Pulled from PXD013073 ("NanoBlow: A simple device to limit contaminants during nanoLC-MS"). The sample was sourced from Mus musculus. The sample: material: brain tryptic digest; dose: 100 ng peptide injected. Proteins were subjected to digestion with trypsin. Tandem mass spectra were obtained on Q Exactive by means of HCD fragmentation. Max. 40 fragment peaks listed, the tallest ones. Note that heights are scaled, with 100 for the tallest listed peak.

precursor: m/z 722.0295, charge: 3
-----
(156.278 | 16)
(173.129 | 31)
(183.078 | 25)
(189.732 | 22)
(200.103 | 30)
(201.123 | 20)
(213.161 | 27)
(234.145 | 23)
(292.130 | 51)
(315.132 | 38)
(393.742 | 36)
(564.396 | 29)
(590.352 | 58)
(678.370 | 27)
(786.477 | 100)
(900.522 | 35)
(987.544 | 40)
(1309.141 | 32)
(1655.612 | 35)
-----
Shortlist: {"AQDAGVYQC[Carbamidomethyl]LASNPVGTVVSK": "90%"}
Modifications: carbamidomethylation on C9 | Chemical formula: C92H150N26O32S | Explained intensity: 72% | Bond coverage: 7 of 20 | From protein: Contactin-2 (Cntn2, Q61330) | Position in protein: 105-125 | Taxon: Mus musculus | Order not shown by the fragments: A1-Q2, A4-A11, P14-V15, G16-V19, S20-K21
Ions assigned: 173.13 internal TV-CO, 183.08 b2-NH3+, 200.10 b2+, 201.12 internal TV, 234.15 y2+, 292.13 internal YQ, 315.13 b3+, 393.74 y8++, 590.35 y6+, 786.48 y8+, 900.52 y9+, 987.54 y10+